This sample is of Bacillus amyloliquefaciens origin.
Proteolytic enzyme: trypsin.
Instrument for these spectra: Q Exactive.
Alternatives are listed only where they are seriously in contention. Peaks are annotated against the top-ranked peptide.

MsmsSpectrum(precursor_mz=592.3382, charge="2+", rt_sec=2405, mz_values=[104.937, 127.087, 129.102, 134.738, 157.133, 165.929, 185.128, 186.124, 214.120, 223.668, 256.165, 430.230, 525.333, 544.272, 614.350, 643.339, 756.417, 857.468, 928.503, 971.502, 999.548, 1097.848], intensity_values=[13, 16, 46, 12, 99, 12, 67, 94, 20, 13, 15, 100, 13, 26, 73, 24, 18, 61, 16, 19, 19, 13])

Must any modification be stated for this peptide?
None.

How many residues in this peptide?
Residue count: 12.

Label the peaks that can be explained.
| m/z | ion |
|---|---|
| 430.230 | y4 |
| 544.272 | y5 |
| 643.339 | y6 |
| 756.417 | y7 |
| 857.468 | y8 |
| 928.503 | y9 |
| 999.548 | y10 |
| 185.128 | b2 |
| 256.165 | b3 |
| 129.102 | y1-H2O |
| 157.133 | a2 |
| 186.124 | int(VN-CO) |
| 214.120 | int(VN) |

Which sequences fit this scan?
AIAATLVNPGEK
Certainty: 99%